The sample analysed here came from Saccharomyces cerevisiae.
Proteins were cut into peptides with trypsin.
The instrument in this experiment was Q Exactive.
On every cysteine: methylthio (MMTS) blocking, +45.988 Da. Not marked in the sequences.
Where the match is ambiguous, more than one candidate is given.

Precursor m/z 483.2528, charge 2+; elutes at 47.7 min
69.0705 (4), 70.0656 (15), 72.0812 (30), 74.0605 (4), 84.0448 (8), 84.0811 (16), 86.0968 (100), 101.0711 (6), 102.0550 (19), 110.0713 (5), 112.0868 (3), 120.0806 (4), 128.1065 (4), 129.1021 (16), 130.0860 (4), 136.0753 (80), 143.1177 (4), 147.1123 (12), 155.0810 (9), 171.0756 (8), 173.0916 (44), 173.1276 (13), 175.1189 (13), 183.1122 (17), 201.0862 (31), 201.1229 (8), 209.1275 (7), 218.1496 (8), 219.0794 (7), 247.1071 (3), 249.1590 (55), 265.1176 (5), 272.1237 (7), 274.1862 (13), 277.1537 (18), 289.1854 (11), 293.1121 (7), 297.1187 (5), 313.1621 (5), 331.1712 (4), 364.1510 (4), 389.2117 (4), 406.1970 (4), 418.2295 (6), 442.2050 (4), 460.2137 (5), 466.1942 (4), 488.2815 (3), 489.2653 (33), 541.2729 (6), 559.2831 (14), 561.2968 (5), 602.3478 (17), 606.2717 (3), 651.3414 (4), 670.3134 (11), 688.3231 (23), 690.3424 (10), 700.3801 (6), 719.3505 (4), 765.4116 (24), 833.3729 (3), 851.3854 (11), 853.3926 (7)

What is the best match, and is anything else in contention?
AEYIAEAAK
Confidence in the match: 99%

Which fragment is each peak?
[(84.0448, "imm. E-H2O"), (84.0811, "imm. K-NH3"), (86.0968, "imm. L/I"), (102.0550, "imm. E"), (129.1021, "y1-H2O"), (130.0860, "y1-NH3"), (136.0753, "imm. Y"), (147.1123, "y1"), (173.0916, "a2"), (201.0862, "b2"), (201.1229, "y2-NH3"), (218.1496, "y2"), (249.1590, "int(YI-CO)"), (265.1176, "int(EY-CO)"), (272.1237, "int(AEA)"), (277.1537, "int(YI)"), (289.1854, "y3"), (293.1121, "int(EY)"), (364.1510, "b3"), (406.1970, "int(EYI)"), (418.2295, "y4"), (489.2653, "y5"), (602.3478, "y6"), (765.4116, "y7")]